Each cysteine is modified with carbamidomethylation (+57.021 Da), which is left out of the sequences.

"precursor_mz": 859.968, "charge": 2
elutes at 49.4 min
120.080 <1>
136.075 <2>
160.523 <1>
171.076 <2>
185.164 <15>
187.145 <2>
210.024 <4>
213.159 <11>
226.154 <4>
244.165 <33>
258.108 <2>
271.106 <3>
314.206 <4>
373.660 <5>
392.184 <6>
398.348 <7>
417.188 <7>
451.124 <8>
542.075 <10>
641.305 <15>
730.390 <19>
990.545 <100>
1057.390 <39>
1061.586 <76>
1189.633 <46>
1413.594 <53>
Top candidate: VITSEQALELDYIPK
Chance of being right: 0.90
Other contenders: n/a
Modifications: none
Elemental formula: C78H127N17O26
Cleavages seen: 6 of 14
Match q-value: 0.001
Marked peaks: 244.17 (y2+), 990.55 (y8+), 1061.59 (y9+), 1189.63 (y10+), 213.16 (b2+), 314.21 (b3+), 226.15 (y2-H2O+), 641.31 (b6-NH3+), 185.16 (a2+), 258.11 (int. EQ), 136.08 (imm Y)

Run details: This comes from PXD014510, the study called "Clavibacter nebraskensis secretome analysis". This one is from Clavibacter nebraskensis NCPPB 2581. The sample: material: bacterial secretome; strain: DOAB232 (weakly aggressive); medium: tomato xylem sap (non-host). Proteolysis was carried out with trypsin. These spectra were measured on Q Exactive.